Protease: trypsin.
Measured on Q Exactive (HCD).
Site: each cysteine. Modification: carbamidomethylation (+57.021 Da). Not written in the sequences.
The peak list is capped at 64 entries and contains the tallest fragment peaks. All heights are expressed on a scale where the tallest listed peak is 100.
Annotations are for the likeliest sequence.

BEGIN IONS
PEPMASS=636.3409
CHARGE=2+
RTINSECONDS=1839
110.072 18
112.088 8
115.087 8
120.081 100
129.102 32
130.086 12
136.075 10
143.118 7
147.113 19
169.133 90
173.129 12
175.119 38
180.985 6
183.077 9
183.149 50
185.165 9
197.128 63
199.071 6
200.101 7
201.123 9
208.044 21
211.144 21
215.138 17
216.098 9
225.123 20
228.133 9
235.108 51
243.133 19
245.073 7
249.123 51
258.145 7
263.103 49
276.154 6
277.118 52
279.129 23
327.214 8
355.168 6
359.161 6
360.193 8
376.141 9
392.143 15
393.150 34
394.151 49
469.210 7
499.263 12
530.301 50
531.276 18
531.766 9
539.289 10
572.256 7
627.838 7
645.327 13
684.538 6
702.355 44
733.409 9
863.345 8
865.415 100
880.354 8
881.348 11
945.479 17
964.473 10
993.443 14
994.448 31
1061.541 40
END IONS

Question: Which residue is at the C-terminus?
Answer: The residue is arginine (R).

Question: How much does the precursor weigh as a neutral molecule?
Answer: 1270.667 Da, which is the difference m/z − 1.00728 multiplied by 2.

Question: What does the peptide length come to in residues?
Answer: Length: 12 residues.

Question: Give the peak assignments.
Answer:
175.119	y1
530.301	y5
645.327	y6
702.355	y7
865.415	y8
964.473	y9
1061.541	y10
531.276	y10²⁺
211.144	b2
183.149	a2
627.838	precursor-NH3²⁺
360.193	int PVY
112.088	R-NH3 immonium
136.075	Y immonium

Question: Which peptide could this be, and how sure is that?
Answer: {"PLPVYGDGAQVR": 0.99}

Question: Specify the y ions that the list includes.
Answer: y1, y5, y6, y7, y8, y9 and y10.

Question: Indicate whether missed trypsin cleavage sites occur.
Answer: None.

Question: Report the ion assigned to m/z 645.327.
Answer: The peak at m/z 645.327 is assigned to y6, which represents the last 6 residues (DGAQVR), charge 1+.